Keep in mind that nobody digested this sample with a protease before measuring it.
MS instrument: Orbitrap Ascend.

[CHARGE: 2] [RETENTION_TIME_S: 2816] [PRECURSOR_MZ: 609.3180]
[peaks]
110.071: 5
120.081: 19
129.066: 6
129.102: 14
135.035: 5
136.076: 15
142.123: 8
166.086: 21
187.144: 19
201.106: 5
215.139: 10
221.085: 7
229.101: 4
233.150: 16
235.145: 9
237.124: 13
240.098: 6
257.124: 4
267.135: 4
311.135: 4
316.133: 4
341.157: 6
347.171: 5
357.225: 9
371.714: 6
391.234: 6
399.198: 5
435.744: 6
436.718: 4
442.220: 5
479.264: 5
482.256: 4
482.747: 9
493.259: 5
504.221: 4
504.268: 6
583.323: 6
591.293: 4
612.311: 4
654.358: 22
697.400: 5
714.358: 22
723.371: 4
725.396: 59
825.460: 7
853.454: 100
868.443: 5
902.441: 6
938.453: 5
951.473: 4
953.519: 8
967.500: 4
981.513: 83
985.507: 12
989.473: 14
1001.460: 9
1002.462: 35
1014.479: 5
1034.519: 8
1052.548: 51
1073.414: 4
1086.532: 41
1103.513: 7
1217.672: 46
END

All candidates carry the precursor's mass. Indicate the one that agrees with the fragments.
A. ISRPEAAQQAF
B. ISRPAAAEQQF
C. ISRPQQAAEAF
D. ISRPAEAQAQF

A - ISRPEAAQQAF. b and y ions that find a matching peak: 9 for A, 3 for B, 5 for C and 6 for D.

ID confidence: almost certain, 99%
Matched peaks: 120.081 is immonium F, 166.086 is y1, 237.124 is y2, 257.124 is internal-QQ, 347.171 is y3-H2O, 357.225 is b3, 399.198 is internal-AAQQ, 482.256 is b9-H2O++, 482.747 is b9-NH3++, 583.323 is b5, 654.358 is b6, 697.400 is a7, 725.396 is b7, 825.460 is a8, 853.454 is b8, 953.519 is a9, 981.513 is b9, 1052.548 is b10, 1086.532 is y10-H2O
Probably co-isolated: MPSSTPLYHNA (2+, m/z 609.29): 229.101 is b2, 316.133 is b3, 341.157 is y3, 504.221 is y4, 714.358 is y6, 902.441 is y8, 989.473 is y9, 1014.479 is b9